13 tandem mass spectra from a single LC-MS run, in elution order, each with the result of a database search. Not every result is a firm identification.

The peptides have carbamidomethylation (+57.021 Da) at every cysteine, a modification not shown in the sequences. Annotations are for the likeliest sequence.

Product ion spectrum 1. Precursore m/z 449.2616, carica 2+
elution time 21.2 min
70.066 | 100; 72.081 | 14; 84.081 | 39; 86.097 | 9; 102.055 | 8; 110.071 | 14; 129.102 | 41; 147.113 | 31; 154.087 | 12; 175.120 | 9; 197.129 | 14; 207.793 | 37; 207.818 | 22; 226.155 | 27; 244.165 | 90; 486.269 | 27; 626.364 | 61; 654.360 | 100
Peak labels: {"imm(P)": 70.066, "imm(V)": 72.081, "imm(K-NH3)": 84.081, "imm(E)": 102.055, "y1-H2O": 129.102, "y1": 147.113, "y2-H2O": 226.155, "y2": 244.165, "b4": 486.269, "a6": 626.364, "b6": 654.360}
Proposed peptide: RVETPAPK - 90%
Mods: none; Precursor error: +0.8 ppm; Explained intensity: 82%; Cleavages seen: 3 of 7; Neutral mass: 896.509 Da

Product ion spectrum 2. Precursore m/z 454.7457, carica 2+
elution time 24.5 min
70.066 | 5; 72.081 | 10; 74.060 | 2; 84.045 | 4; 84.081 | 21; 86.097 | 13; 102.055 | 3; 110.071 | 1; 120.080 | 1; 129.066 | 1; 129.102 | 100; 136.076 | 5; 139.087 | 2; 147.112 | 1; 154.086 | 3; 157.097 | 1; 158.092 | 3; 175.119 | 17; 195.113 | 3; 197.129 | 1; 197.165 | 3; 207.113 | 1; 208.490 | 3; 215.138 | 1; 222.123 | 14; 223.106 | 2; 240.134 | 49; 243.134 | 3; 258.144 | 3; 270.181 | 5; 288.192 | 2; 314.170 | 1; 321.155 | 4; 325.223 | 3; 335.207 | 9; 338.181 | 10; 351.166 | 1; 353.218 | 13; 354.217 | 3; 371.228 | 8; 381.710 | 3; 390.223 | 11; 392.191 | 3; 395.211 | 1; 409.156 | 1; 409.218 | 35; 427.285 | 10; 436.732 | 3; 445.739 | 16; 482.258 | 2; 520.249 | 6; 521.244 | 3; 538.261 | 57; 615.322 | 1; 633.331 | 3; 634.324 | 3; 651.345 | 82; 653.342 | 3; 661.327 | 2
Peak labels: {"imm(E-H2O)": 84.045, "imm(K-NH3)": 84.081, "imm(L/I)": 86.097, "a1": 102.055, "imm(Y)": 136.076, "y1-NH3": 158.092, "y1": 175.119, "internal LE-CO": 215.138, "b2-H2O": 240.134, "internal LE": 243.134, "b2": 258.144, "internal LEA": 314.170, "y2-NH3": 321.155, "y2": 338.181, "b3-H2O": 353.218, "b3": 371.228, "y6-NH3++": 381.710, "y6++": 390.223, "y3-NH3": 392.191, "y3": 409.218, "precursor-H2O++": 445.739, "b4-H2O": 482.258, "y4-H2O": 520.249, "y4": 538.261, "y5-H2O": 633.331, "y5-NH3": 634.324, "y5": 651.345}
Proposed peptide: EKLEAYR - 99%
Mods: none; Precursor error: +0.6 ppm; Explained intensity: 65%; Cleavages seen: 6 of 6; Neutral mass: 907.477 Da

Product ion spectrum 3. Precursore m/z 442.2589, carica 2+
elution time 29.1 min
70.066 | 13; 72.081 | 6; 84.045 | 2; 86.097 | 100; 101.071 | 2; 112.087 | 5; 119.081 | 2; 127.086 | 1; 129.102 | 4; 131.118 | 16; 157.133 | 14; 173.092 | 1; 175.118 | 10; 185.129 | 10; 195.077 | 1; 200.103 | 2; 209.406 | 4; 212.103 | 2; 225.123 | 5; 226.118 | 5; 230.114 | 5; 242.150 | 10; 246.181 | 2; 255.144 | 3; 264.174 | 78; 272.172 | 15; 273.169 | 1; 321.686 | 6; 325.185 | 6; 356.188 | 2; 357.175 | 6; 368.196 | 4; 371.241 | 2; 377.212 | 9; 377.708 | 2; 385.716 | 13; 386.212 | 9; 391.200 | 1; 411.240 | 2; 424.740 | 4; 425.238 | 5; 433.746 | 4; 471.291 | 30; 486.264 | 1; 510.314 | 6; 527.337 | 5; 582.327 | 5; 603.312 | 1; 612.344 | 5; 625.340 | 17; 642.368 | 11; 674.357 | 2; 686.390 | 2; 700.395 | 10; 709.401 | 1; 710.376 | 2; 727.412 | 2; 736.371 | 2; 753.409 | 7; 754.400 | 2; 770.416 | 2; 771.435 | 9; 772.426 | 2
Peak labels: {"imm(P)": 70.066, "imm(V)": 72.081, "imm(Q-NH3)": 84.045, "imm(L/I)": 86.097, "imm(Q)": 101.071, "imm(R-NH3)": 112.087, "y1": 175.118, "b2-NH3": 225.123, "b2": 242.150, "y2-NH3": 255.144, "y4++": 264.174, "y2": 272.172, "y5++": 321.686, "b3": 357.175, "y6++": 385.716, "y3-NH3": 411.240, "precursor-NH3++": 433.746, "y4-NH3": 510.314, "y4": 527.337, "b5": 612.344, "y5-NH3": 625.340, "y5": 642.368, "b6": 709.401, "y6": 770.416}
Proposed peptide: LQDVRPR - 99%
Mods: none; Precursor error: -0.3 ppm; Explained intensity: 63%; Cleavages seen: 5 of 6; Neutral mass: 882.503 Da

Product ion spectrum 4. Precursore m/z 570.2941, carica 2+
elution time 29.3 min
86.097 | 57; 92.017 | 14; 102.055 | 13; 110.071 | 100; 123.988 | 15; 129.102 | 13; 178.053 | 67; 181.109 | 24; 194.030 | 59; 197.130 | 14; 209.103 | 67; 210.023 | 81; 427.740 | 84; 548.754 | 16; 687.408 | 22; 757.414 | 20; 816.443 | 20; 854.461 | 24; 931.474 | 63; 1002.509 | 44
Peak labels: {"imm(L/I)": 86.097, "imm(E)": 102.055, "imm(H)": 110.071, "a2": 181.109, "b2": 209.103, "y7": 687.408, "y8": 816.443, "y9": 931.474, "y10": 1002.509}
Proposed peptide: HADESVAAALR - 90%
Mods: none; Precursor error: +0.5 ppm; Explained intensity: 50%; Cleavages seen: 4 of 10; Neutral mass: 1138.574 Da

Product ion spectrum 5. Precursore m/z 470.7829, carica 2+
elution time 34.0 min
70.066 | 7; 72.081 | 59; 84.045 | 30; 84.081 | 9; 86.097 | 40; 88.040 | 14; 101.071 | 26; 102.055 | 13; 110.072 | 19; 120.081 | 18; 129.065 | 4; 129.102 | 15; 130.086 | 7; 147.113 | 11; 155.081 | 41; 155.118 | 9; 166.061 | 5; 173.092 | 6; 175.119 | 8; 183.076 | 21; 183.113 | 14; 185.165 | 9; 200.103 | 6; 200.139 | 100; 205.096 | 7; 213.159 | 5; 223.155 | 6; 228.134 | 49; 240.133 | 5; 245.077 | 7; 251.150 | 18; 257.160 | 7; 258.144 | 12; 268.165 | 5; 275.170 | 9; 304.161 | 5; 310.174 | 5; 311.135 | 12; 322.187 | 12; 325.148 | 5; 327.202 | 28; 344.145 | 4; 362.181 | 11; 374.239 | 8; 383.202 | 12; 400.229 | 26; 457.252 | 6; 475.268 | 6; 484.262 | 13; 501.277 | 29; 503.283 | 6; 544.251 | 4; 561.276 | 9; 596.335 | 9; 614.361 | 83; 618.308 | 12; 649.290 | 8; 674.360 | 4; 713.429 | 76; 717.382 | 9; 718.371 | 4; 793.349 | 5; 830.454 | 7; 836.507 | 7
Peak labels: {"imm(P)": 70.066, "imm(V)": 72.081, "imm(L/I)": 86.097, "internal GA-CO": 101.071, "internal GA": 129.065, "internal PG": 155.081, "y1": 175.119, "internal LV-CO": 185.165, "a2": 200.139, "internal LV": 213.159, "b2": 228.134, "b3-NH3": 310.174, "b3": 327.202, "y4-NH3": 383.202, "y4": 400.229, "y5": 501.277, "y6": 614.361, "y7": 713.429}
Proposed peptide: NLVLTPGAR - 99%
Mods: none; Precursor error: +1.1 ppm; Explained intensity: 58%; Cleavages seen: 5 of 8; Neutral mass: 939.551 Da
Likely co-fragmented peptide: EAQIHLVDEVQK (3+), giving y1 147.113, y2 275.170, y3 374.239, y4 503.283, y5 618.308, y6 717.382

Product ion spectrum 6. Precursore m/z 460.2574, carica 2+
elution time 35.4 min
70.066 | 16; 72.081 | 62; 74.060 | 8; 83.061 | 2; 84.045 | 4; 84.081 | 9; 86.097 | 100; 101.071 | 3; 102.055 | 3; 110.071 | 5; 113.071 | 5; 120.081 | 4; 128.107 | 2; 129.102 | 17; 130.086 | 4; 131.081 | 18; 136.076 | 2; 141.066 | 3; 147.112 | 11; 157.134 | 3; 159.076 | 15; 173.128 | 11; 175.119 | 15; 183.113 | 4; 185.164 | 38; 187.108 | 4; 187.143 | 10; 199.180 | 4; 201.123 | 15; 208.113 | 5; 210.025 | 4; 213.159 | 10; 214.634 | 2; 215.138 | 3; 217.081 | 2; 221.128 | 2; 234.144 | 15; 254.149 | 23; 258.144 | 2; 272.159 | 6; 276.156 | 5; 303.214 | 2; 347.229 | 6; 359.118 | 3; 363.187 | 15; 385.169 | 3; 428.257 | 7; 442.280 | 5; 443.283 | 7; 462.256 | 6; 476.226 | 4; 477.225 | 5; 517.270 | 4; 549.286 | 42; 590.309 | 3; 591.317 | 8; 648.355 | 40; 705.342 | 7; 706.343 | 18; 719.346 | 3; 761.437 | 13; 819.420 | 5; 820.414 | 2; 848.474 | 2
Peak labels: {"imm(V)": 72.081, "imm(E-H2O)": 84.045, "imm(K-NH3)": 84.081, "imm(L/I)": 86.097, "imm(E)": 102.055, "y1-H2O": 129.102, "y1-NH3": 130.086, "a2": 131.081, "b2-H2O": 141.066, "y1": 147.112, "b2": 159.076, "internal SL-CO": 173.128, "internal SL-H2O": 183.113, "internal LV-CO": 185.164, "internal VS": 187.108, "internal SL": 201.123, "internal LV": 213.159, "internal SE": 217.081, "b3-H2O": 254.149, "y2-H2O": 258.144, "b3": 272.159, "y2": 276.156, "y3": 363.187, "y4": 462.256, "y5": 549.286, "y6": 648.355, "y7": 761.437, "y8": 848.474}
Proposed peptide: ASLVSVSEK - 99%
Mods: none; Precursor error: -2.1 ppm; Explained intensity: 71%; Cleavages seen: 8 of 8; Neutral mass: 918.500 Da

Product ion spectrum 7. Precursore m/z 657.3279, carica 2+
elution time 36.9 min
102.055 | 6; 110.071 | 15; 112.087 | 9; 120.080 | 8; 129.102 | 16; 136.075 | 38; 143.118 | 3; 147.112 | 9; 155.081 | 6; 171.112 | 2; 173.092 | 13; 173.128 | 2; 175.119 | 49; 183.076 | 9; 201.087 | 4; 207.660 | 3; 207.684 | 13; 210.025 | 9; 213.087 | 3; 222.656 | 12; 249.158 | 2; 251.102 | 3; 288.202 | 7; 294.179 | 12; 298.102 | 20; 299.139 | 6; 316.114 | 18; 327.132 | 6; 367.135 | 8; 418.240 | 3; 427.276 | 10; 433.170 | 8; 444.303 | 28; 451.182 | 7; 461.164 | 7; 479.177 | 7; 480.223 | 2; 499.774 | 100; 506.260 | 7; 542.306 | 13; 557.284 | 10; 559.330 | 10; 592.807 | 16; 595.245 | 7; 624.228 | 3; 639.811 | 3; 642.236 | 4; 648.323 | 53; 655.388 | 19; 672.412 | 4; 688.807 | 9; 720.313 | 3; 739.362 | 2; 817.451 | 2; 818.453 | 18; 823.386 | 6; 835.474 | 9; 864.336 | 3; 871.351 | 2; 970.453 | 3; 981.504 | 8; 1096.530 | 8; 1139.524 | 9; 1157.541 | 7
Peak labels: {"a1": 102.055, "imm(R-NH3)": 112.087, "imm(Y)": 136.075, "a2": 173.092, "y1": 175.119, "b2-H2O": 183.076, "b2": 201.087, "b3-H2O": 298.102, "internal YY-CO": 299.139, "b3": 316.114, "internal YY": 327.132, "y6++": 418.240, "y3-NH3": 427.276, "y3": 444.303, "a4": 451.182, "b4-H2O": 461.164, "b4": 479.177, "y7++": 499.774, "y4-NH3": 542.306, "y8++": 557.284, "y4": 559.330, "y9++": 592.807, "b5-H2O": 624.228, "b5": 642.236, "precursor-H2O++": 648.323, "y5-NH3": 655.388, "y5": 672.412, "y6-NH3": 818.453, "y6": 835.474, "y7-NH3": 981.504, "y8-NH3": 1096.530, "b9": 1139.524}
Proposed peptide: EADYYIDLRR - 98%
Mods: none; Precursor error: +0.1 ppm; Explained intensity: 72%; Cleavages seen: 8 of 9; Neutral mass: 1312.641 Da
Likely co-fragmented peptide: DNHIDPGDHFSETPDFK (3+), giving y1 147.112, y2 294.179, b3 367.135, y4 506.260, b5 595.245, y7 823.386, y8 970.453

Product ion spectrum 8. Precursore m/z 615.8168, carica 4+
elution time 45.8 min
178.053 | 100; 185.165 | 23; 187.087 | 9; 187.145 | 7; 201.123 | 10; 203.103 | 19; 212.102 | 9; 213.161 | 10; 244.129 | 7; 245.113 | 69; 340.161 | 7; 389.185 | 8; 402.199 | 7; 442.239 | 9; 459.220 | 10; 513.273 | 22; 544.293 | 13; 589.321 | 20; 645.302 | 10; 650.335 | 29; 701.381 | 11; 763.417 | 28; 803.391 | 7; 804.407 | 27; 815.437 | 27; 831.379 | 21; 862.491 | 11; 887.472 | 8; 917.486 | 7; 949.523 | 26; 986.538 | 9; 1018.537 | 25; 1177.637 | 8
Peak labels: {"y2-NH3": 201.123, "internal PNQ": 340.161, "y4": 442.239, "b4": 459.220, "y5": 513.273, "y11++": 589.321, "b5": 645.302, "y6": 650.335, "y13-NH3++": 701.381, "y7": 763.417, "y15++": 815.437, "b6": 831.379, "y8": 862.491, "y9": 949.523, "y11": 1177.637}
Proposed peptide: TNKDWWPNQLDLSVLHAHSAK - 99%
Mods: none; Precursor error: +1.4 ppm; Explained intensity: 41%; Cleavages seen: 10 of 20; Neutral mass: 2459.238 Da

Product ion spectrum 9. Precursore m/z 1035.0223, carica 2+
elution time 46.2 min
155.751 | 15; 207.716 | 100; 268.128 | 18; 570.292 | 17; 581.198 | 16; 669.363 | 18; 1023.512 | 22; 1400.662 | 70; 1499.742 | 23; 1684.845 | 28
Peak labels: {"b3-H2O": 268.128, "b6": 570.292, "b7": 669.363, "y10": 1023.512, "y13": 1400.662, "y14": 1499.742, "y16": 1684.845}
Proposed peptide: TPSVGQVYDVNSYALSAAAR - 60%
Neutral mass: 2068.030 Da

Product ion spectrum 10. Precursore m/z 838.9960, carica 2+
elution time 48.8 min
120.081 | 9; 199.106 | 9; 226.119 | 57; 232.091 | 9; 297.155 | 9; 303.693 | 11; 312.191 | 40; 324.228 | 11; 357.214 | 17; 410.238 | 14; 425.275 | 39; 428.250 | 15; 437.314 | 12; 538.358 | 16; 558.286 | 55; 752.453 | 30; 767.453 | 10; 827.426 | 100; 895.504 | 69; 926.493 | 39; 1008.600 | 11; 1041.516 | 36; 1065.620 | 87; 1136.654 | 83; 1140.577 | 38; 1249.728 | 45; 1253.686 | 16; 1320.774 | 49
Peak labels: {"b3-H2O": 226.119, "b4": 357.214, "b5-H2O": 410.238, "b5": 428.250, "y7": 767.453, "y9": 895.504, "y10": 1008.600, "y11": 1065.620, "y12": 1136.654, "y13": 1249.728, "y14": 1320.774}
Proposed peptide: ATAIALAGLGAHVVLSGR - 90%
Mods: none; Precursor error: +2.4 ppm; Explained intensity: 49%; Cleavages seen: 7 of 17; Neutral mass: 1675.977 Da
Likely co-fragmented peptide: TPLLLVDVPATPGAADK (2+), giving b2 199.106, b3 312.191, b4 425.275, b5 538.358, y6 558.286, b7 752.453, y9 827.426, y10 926.493, y11 1041.516

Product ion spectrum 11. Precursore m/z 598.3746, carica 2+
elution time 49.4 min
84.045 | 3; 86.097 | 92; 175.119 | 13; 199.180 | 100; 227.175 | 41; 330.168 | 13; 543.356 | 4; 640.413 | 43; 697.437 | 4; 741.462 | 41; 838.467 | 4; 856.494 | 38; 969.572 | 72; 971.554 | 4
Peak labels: {"imm(L/I)": 86.097, "y1": 175.119, "a2": 199.180, "b2": 227.175, "internal LDT": 330.168, "y5": 543.356, "y6": 640.413, "y7": 741.462, "y8": 856.494, "y9": 969.572}
Proposed peptide: LILDTPALLAR - 99%
Mods: none; Precursor error: +0.9 ppm; Explained intensity: 97%; Cleavages seen: 6 of 10; Neutral mass: 1194.735 Da

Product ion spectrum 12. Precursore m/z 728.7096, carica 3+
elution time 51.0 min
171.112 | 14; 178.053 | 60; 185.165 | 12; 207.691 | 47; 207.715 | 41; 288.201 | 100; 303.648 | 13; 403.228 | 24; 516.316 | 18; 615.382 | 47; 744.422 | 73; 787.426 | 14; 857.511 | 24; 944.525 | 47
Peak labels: {"b2": 171.112, "y2": 288.201, "y3": 403.228, "y4": 516.316, "y5": 615.382, "y6": 744.422, "y7": 857.511, "y8": 944.525}
Proposed peptide: VALDAAAAAEDGGQSLEVIDLR - 90%
Mods: none; Precursor error: -0.0 ppm; Explained intensity: 65%; Cleavages seen: 8 of 21; Neutral mass: 2183.107 Da

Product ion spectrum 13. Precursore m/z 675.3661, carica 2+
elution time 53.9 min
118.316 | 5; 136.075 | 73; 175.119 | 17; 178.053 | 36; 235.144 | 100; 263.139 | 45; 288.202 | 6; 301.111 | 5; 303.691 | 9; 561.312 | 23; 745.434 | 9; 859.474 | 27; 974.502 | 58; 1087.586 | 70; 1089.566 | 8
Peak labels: {"imm(Y)": 136.075, "y1": 175.119, "a2": 235.144, "b2": 263.139, "y2": 288.202, "internal DNA": 301.111, "y4": 561.312, "y6": 745.434, "y7": 859.474, "y8": 974.502, "y9": 1087.586}
Proposed peptide: YVIDNALSWLR - 99%
Mods: none; Precursor error: +2.7 ppm; Explained intensity: 88%; Cleavages seen: 7 of 10; Neutral mass: 1348.718 Da

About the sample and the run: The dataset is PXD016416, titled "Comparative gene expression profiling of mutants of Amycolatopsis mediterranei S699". Sampled organism(s): Amycolatopsis mediterranei S699. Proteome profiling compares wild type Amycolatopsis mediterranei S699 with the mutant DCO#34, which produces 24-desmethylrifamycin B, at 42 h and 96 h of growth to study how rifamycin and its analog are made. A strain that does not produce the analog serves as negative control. Cells lysed in SDS/DTT buffer with heat-freeze cycles and bead beating, acetone/TCA precipitation, trypsin digestion (in-solution or in-gel), nanoLC C18 reversed-phase with data-dependent MS/MS on an Orbitrap. Sample conditions: material: cells. The protease used was trypsin. The instrument used was Q Exactive.